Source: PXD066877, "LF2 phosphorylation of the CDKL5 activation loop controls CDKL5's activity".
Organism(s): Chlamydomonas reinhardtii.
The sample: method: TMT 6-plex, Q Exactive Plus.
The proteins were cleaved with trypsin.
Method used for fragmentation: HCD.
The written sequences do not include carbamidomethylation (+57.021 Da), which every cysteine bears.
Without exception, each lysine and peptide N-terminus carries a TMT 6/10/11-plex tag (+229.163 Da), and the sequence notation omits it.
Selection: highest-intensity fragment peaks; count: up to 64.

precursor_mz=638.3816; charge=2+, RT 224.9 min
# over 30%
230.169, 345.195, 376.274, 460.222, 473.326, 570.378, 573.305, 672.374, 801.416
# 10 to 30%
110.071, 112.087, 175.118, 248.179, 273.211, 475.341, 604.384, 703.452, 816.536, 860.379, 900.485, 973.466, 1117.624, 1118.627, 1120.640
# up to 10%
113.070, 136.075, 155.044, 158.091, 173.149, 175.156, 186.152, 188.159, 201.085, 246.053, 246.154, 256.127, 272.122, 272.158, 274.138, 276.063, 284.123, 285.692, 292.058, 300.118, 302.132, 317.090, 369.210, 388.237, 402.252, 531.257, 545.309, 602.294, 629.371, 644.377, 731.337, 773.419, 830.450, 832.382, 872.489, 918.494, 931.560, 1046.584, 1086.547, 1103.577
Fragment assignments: y1 = 376.27, y2 = 475.34, y3 = 604.38, y4 = 703.45, y5 = 816.54, y6 = 931.56, b1 = 345.20, b2 = 460.22, b3 = 573.31, b4 = 672.37, b5 = 801.42, b6 = 900.49, a3 = 545.31, a4 = 644.38, a5 = 773.42, a6 = 872.49, p-H2O++ = 629.37, whole tag = 230.17
What it could be: {"N(+0.98)DIVEVK": "99%"}
Mods: deamidation on N1
Chemical formula: C51[13C]8H100N10[15N]2O18
Measured neutral mass: 1274.749 Da
Residues the ladder does not order: none